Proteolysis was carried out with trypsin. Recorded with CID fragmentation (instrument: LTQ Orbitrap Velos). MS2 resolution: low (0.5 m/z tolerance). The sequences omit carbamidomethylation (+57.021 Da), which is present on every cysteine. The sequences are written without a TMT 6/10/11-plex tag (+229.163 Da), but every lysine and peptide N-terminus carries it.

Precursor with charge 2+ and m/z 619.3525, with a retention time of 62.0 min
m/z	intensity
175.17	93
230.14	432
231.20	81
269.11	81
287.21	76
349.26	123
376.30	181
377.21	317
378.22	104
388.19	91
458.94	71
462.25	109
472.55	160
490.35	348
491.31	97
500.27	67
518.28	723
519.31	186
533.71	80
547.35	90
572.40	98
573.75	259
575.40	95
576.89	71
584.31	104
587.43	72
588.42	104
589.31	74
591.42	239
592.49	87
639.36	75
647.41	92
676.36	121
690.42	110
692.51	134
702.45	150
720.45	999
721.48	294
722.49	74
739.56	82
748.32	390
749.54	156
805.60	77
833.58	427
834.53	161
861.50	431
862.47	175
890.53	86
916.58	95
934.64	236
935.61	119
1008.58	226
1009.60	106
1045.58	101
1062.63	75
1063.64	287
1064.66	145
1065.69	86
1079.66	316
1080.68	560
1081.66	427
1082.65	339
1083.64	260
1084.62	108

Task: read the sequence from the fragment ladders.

Converting the precursor at m/z 619.3525 (2+) to neutral mass gives 1236.690 Da.

y ions, from the C-terminus, starting at water plus a proton (19.018):
y1 175.17: +156.15 = R
y 518.28: +343.11 = an open gap
y 647.41: +129.13 = E
y 748.32: +100.91 = T
y 861.50: +113.18 = L/I
Last y -> MH+ (whole peptide): 376.20 = F with the terminal +229.16

In the b series, reading runs from the N-terminus and begins at a proton (1.007):
b1 377.21: +376.20 = F with the terminal +229.16
b2 490.35: +113.14 = L/I
b3 591.42: +101.07 = T
b4 720.45: +129.03 = E
b5 833.58: +113.13 = L/I
b6 934.64: +101.06 = T
b7 1063.64: +129.00 = E
Last b ion to whole peptide (MH+, less water): 156.05 = R

Assigned peptide FITELTER, theoretical mass 1236.692 Da. The masses do not tell L from I, so that choice is not read from the ladders.

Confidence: 99%
Peaks accounted for: [(175.17, "y1"), (518.28, "y4"), (647.41, "y5"), (748.32, "y6"), (861.50, "y7"), (377.21, "b1"), (490.35, "b2"), (591.42, "b3"), (720.45, "b4"), (833.58, "b5"), (934.64, "b6"), (1063.64, "b7"), (287.21, "y2-NH3"), (388.19, "y3-NH3"), (500.27, "y4-H2O"), (702.45, "b4-H2O"), (916.58, "b6-H2O"), (1045.58, "b7-H2O"), (349.26, "a1"), (805.60, "a5"), (378.22, "b1 13C"), (491.31, "b2 13C"), (519.31, "y4 13C"), (592.49, "b3 13C"), (721.48, "b4 13C"), (834.53, "b5 13C"), (862.47, "y7 13C"), (935.61, "b6 13C"), (1064.66, "b7 13C")]